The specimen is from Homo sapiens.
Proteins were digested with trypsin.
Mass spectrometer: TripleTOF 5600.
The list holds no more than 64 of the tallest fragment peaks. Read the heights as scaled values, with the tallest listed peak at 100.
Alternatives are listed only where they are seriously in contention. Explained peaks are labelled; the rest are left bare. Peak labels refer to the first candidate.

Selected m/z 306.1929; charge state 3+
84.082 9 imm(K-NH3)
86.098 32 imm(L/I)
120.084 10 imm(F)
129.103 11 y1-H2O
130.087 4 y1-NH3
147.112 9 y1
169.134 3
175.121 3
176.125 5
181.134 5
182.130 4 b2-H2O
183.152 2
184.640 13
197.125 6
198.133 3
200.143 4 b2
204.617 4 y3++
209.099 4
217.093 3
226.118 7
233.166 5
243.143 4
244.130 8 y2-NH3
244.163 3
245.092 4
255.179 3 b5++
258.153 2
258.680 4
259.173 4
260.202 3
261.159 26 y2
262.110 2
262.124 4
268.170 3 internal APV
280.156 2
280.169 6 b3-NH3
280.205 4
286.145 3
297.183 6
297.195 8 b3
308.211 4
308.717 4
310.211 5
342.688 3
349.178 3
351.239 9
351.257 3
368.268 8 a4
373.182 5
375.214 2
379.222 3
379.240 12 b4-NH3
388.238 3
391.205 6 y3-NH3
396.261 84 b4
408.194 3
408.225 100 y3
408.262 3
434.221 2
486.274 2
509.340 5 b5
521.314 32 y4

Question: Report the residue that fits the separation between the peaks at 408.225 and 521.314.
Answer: The interval measures 113.089 and matches leucine or isoleucine (L/I), residue mass 113.084.

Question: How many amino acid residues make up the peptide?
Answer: It has 8 residues.

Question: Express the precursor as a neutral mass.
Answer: That works out to 915.557 Da: (m/z − 1.00728) × 3.

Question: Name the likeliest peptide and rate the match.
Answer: KAPVLFNK (99%)

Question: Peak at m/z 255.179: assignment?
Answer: mz=255.179; ion=b5++; description=the first 5 residues (KAPVL), charge 2+

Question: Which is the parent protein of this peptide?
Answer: NAD(P) transhydrogenase, mitochondrial (NNT, Q13423), residues 324 to 331.

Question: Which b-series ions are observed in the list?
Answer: b2, b3, b4 and b5.